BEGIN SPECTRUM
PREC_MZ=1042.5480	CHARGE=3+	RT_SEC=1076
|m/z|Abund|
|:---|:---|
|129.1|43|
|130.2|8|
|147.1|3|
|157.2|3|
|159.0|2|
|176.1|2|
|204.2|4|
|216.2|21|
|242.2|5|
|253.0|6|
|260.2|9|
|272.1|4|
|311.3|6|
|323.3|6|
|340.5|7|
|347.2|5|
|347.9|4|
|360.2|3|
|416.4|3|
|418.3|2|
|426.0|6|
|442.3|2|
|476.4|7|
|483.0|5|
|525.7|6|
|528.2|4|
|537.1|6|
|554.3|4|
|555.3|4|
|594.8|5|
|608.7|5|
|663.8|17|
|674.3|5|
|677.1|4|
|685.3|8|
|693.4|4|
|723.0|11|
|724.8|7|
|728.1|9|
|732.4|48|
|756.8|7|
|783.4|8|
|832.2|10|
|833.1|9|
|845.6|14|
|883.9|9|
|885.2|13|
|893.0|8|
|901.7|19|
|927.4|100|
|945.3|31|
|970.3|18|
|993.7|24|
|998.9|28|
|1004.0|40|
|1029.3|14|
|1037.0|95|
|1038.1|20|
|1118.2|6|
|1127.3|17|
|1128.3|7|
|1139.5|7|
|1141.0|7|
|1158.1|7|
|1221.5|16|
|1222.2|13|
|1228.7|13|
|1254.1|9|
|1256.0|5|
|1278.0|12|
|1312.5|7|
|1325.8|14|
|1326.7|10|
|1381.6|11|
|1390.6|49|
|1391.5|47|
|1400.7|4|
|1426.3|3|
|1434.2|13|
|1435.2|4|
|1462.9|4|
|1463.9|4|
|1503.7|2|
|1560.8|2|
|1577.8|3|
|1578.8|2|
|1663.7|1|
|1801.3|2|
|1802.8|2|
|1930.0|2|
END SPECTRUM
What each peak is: 147.1 -> y1 +K | 476.4 -> y4 +TVE | 1228.7 -> y11 | 1325.8 -> y12 +P | 663.8 -> y12^2 | 1462.9 -> y13 +H | 1577.8 -> y14 +D | 1029.3 -> y18^2 | 1127.3 -> y20^2 +PV | 1221.5 -> y22^2 +ST | 1278.0 -> y23^2 +I | 1390.6 -> y26^2 +PGA | 927.4 -> y26^3 | 998.9 -> y28^3 +SK | 347.2 -> b3 +MSK | 685.3 -> b7 | 1663.7 -> b16 | 832.2 -> b16^2 | 732.4 -> b21^3 | 129.1 -> y1-H2O | 1118.2 -> y20-H2O^2 | 554.3 -> b6-H2O | 970.3 -> y27^3 or b10 | 1381.6 -> y26-H2O^2 or y26-NH3^2 | 1037.0 -> parent-H2O^3 | 1326.7 -> y12+i | 1463.9 -> y13+i | 1578.8 -> y14+i
Peptide call: MSKPGAISTPVKHVDDHPPKAVEEVTVEK
Match confidence: 99%
Formula: C137H225N37O44S; Monoisotopic mass: 3124.6227 Da; Error: -0.2 ppm; Bonds covered: 13 of 28; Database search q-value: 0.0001; Residues the ladder does not order: S2-K3, P4-A6, S8-T9, P10-V11, K12-D15, P19-A21, V22-V25, T26-E28

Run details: The biological material was derived from Mus musculus. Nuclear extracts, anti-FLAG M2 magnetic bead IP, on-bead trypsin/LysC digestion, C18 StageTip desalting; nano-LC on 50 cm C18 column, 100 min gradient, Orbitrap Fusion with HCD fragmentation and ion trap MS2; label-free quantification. Conditions of this sample: strain: TX1072 female embryonic stem cell line or derived clone; material: embryonic stem cell nuclear extract; extract: anti-FLAG immunoprecipitation, on-bead digest. Proteolytic enzyme: trypsin. Mass spectrometer: Orbitrap Fusion. Fragmentation method: HCD. The fragment scans are low resolution (about ±0.5 m/z).